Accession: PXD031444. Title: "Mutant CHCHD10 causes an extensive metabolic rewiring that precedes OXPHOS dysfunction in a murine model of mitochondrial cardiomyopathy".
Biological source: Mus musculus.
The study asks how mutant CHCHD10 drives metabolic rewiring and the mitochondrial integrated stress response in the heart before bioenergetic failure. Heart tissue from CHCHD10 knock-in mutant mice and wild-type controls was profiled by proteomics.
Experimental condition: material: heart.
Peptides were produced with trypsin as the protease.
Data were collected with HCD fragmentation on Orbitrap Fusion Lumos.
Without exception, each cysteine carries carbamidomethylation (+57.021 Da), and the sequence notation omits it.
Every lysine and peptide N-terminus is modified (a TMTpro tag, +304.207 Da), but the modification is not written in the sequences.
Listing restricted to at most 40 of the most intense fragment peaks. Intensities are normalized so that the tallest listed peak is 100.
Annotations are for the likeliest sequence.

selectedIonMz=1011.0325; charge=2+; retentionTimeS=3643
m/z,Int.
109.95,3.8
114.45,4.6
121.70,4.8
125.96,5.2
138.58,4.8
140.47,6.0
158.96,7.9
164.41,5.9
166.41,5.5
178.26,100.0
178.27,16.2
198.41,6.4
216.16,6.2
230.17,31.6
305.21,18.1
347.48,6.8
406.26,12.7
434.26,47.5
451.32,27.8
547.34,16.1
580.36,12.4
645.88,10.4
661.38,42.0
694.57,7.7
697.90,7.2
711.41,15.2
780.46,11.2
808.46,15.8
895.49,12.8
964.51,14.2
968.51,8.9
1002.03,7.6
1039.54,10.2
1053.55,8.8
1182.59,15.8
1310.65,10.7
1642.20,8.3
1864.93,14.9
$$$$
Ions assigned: y1 +K 451.32, y2 +E 580.36, y3 +M 711.41, y5 +EQ 968.51, y6 +A 1039.54, b1 +E 434.26, b2 +L 547.34, b3 +N 661.38, b4 +F 808.46, b5 +S 895.49, b7 +SA 1053.55, b8 +E 1182.59, b9 +Q 1310.65, b6-H2O 964.51, a1 406.26, a4 780.46, p-H2O++ 1002.03, tag ion 305.21
Candidate sequences: {"ELNFSSAEQMEK": "very strong, 99%"}
Mass error: +3.6 ppm; Share of listed intensity explained: 54%; Bond coverage: 11 of 11; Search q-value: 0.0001